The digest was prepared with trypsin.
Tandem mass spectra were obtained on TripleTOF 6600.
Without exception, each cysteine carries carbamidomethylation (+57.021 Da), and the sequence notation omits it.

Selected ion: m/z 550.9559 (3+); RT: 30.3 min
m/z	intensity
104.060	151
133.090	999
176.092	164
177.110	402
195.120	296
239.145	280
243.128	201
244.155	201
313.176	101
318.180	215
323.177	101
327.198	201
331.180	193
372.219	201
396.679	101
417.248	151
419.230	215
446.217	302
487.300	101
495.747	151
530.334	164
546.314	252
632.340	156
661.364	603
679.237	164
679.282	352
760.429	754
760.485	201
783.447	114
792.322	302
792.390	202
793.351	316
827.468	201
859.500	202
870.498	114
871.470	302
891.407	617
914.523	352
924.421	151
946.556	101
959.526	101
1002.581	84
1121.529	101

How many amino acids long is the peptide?
15 amino acid residues.

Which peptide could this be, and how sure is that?
1. EHADPEIVVMLVGNK, probability 0.99

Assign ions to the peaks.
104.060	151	unknown
133.090	999	unknown
176.092	164	unknown
177.110	402	unknown
195.120	296	unknown
239.145	280	unknown
243.128	201	unknown
244.155	201	unknown
313.176	101	unknown
318.180	215	y3
323.177	101	unknown
327.198	201	unknown
331.180	193	y6(2+)
372.219	201	y7-NH3(2+)
396.679	101	b7(2+)
417.248	151	y4
419.230	215	unknown
446.217	302	b8(2+)
487.300	101	unknown
495.747	151	b9(2+)
530.334	164	y5
546.314	252	unknown
632.340	156	unknown
661.364	603	y6
679.237	164	unknown
679.282	352	b6
760.429	754	y7
760.485	201	unknown
783.447	114	unknown
792.322	302	b7
792.390	202	unknown
793.351	316	unknown
827.468	201	unknown
859.500	202	y8
870.498	114	unknown
871.470	302	unknown
891.407	617	b8
914.523	352	unknown
924.421	151	unknown
946.556	101	unknown
959.526	101	unknown
1002.581	84	unknown
1121.529	101	b10

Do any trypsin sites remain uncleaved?
None were missed.

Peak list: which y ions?
y3, y4, y5, y6, y7 and y8.